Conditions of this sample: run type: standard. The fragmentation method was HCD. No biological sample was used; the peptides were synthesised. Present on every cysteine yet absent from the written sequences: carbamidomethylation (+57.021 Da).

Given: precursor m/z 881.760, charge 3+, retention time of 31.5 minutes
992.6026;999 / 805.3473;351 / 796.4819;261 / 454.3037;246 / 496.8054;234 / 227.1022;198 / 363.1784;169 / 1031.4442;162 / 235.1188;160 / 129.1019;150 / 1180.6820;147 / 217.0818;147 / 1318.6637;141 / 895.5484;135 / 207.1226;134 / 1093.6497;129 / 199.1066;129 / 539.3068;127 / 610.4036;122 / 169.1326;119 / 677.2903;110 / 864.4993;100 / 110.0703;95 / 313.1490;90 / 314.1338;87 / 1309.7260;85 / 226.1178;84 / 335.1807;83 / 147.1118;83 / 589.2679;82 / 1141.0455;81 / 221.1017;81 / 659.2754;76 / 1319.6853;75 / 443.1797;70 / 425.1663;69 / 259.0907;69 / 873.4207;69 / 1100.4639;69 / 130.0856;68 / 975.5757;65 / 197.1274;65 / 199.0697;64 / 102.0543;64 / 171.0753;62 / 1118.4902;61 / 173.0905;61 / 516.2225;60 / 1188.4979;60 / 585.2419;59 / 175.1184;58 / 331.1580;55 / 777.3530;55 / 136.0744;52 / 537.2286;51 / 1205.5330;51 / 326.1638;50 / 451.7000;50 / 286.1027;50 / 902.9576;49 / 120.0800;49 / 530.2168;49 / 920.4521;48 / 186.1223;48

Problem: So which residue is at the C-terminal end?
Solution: Lysine (K).

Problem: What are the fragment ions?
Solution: 147.11 = y1, 454.30 = y4, 610.40 = y5, 796.48 = y6, 895.55 = y7, 992.60 = y8, 496.81 = y8(2+), 1093.65 = y9, 1180.68 = y10, 1309.73 = y11, 1141.05 = y20(2+), 226.12 = b3, 363.18 = b4, 589.27 = b6, 805.35 = b8, 451.70 = b9(2+), 1031.44 = b10, 516.22 = b10(2+), 129.10 = y1-H2O, 130.09 = y1-NH3, 975.58 = y8-NH3, 1100.46 = b11-H2O, 335.18 = a4, 777.35 = a8, 169.13 = PV-CO internal, 197.13 = PV internal, 199.07 = ES-H2O internal, 199.11 = TP internal, 207.12 = PH-CO internal, 217.08 = ES internal, 227.10 = PE internal, 235.12 = PH internal, 259.09 = EE internal, 314.13 = PES internal, 443.18 = PESE internal, 539.31 = PVWR internal, 677.29 = PHPESE internal, 102.05 = Imm-E, 110.07 = Imm-H

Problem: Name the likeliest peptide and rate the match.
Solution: GAPHPESEPESSEESTPVWRPPLK
Confidence: near certain

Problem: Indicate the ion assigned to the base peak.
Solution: m/z: 992.6026 | Ion: y8 | Description: the last 8 residues (PVWRPPLK), charge 1+

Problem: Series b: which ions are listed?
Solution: b3, b4, b6, b8, b9 and b10.

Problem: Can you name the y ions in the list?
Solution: y1, y4, y5, y6, y7, y8, y9, y10, y11 and y20.

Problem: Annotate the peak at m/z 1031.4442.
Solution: m/z 1031.4442 corresponds to b10, i.e. the first 10 residues (GAPHPESEPE), charge 1+.